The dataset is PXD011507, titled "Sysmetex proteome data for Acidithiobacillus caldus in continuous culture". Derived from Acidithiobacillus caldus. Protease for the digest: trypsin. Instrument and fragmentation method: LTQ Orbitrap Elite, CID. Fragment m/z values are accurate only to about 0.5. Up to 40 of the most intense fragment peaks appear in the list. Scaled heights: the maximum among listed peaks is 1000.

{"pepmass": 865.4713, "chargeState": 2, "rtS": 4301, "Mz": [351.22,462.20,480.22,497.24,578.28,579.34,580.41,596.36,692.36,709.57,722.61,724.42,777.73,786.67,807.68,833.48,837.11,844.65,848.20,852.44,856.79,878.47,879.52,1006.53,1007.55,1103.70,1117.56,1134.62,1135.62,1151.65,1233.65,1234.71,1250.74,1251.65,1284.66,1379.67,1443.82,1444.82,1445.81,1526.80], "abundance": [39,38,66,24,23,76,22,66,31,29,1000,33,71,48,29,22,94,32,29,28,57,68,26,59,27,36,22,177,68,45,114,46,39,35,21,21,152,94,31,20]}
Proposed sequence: TGQPLVQQWIVEFGK, 0.99
Modifications: none
Molecular formula: C81H124N20O22
Precursor error: +4.7 ppm
Bond coverage: 11 of 14
Measured neutral mass: 1728.928 Da
Residues whose order the peaks leave open: T1-G2, P4-L5, G14-K15
Marked peaks: 722.61 y12++, 1134.62 y9, 1443.82 y12, 1233.65 y10, 1444.82 y12 isotope, 878.47 y7, 1135.62 y9 isotope, 596.36 b6, 1006.53 y8, 786.67 y13++, 1234.71 y10 isotope, 1151.65 b10, 1250.74 b11, 351.22 y3, 462.20 y4-H2O, 1251.65 b11 isotope, 724.42 b7, 692.36 y6, 852.44 b8, 1007.55 y8 isotope, 879.52 y7 isotope, 497.24 b5, 578.28 b6-H2O, 1117.56 y9-NH3, 1379.67 b12, 1526.80 b13